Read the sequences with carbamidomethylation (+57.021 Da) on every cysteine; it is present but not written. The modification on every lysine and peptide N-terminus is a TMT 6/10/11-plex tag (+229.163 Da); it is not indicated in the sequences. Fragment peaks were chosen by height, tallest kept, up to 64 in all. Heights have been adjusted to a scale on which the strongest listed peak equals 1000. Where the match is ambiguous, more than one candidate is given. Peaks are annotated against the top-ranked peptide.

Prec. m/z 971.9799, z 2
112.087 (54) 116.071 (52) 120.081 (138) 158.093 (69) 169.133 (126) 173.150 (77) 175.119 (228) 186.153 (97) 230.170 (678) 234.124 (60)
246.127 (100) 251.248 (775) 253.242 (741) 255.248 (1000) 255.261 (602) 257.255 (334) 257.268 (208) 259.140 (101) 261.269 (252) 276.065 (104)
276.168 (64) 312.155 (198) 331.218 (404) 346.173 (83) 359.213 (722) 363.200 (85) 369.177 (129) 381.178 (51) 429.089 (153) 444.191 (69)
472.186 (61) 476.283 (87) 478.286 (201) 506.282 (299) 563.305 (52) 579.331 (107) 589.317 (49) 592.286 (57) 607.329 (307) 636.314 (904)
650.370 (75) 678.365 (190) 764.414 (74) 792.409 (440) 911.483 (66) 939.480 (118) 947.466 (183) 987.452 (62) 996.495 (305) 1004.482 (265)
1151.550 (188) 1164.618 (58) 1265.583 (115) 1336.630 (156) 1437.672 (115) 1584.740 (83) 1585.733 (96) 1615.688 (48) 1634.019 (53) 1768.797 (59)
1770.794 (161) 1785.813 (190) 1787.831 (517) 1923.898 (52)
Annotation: 175.119 -> y1+ +R; 276.168 -> y2+ +T; 363.200 -> y3+ +S; 476.283 -> y4+ +L; 636.314 -> y5+ +C; 947.466 -> y8+ +PVD; 1004.482 -> y9+ +G; 1151.550 -> y10+ +F; 1265.583 -> y11+ +N; 1336.630 -> y12+ +A; 1437.672 -> y13+ +T; 1584.740 -> y14+ +F; 359.213 -> b1+ +E; 506.282 -> b2+ +F; 607.329 -> b3+ +T; 678.365 -> b4+ +A; 792.409 -> b5+ +N; 939.480 -> b6+ +F; 996.495 -> b7+ +G; 158.093 -> y1-NH3+; 259.140 -> y2-NH3+; 346.173 -> y3-NH3+; 987.452 -> y9-NH3+; 589.317 -> b3-H2O+; 331.218 -> a1+; 478.286 -> a2+; 579.331 -> a3+; 650.370 -> a4+; 764.414 -> a5+; 911.483 -> a6+; 276.065 -> int(DC); 312.155 -> int(PVD); 369.177 -> int(GPVD); 472.186 -> int(PVDC); 112.087 -> imm R-NH3; 120.081 -> imm F; 230.170 -> intact tag; 1585.733 -> y14+ M+1
Top candidate: EFTANFGPVDCLSTR
Reliability: high, 99%
Mass error: -0.3 ppm | Share of listed intensity explained: 56% | Cleavages seen: 12 of 14 | From protein: Pyruvate carboxylase (A0A3Q2FYH2) | Location: 1023-1037 | Species: Cyprinodon variegatus | Observed mass: 1941.945 Da

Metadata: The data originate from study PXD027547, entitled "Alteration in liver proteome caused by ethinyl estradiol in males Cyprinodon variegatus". Material from Cyprinodon variegatus was analysed. Experimental condition: run type: fraction series; material: liver; sex: male; TMT mix: 5 ethinyl estradiol 100 ng/L pools and 5 solvent control (DMSO) pools; time: 7 days exposure. Protein cleavage by trypsin. Data acquired on LTQ Orbitrap Elite.